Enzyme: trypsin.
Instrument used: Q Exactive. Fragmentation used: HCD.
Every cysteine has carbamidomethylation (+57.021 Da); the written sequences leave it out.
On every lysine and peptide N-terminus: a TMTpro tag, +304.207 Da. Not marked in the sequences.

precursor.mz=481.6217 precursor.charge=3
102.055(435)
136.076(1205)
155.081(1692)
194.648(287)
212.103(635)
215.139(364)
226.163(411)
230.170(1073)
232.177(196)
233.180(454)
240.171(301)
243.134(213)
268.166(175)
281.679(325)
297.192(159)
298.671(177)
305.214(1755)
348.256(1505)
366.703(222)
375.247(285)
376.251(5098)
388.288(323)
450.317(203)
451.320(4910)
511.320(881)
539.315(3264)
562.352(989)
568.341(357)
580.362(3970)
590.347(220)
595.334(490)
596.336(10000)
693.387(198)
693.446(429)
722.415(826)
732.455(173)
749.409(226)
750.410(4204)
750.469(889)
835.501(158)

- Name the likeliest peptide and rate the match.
  AYGPGLEK
Match probability: 99%

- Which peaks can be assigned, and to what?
  451.320 -> y1; 226.163 -> y1^2; 580.362 -> y2; 693.446 -> y3; 750.469 -> y4; 376.251 -> b1; 539.315 -> b2; 596.336 -> b3; 693.387 -> b4; 750.410 -> b5; 562.352 -> y2-H2O; 281.679 -> y2-H2O^2; 732.455 -> y4-H2O; 348.256 -> a1; 511.320 -> a2; 568.341 -> a3; 722.415 -> a5; 155.081 -> internal GP; 212.103 -> internal GPG; 215.139 -> internal LE-CO; 243.134 -> internal LE; 268.166 -> internal PGL; 102.055 -> imm(E); 136.076 -> imm(Y); 305.214 -> whole tag

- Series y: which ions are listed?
  y1, y2, y3 and y4.

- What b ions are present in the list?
  b1, b2, b3, b4 and b5.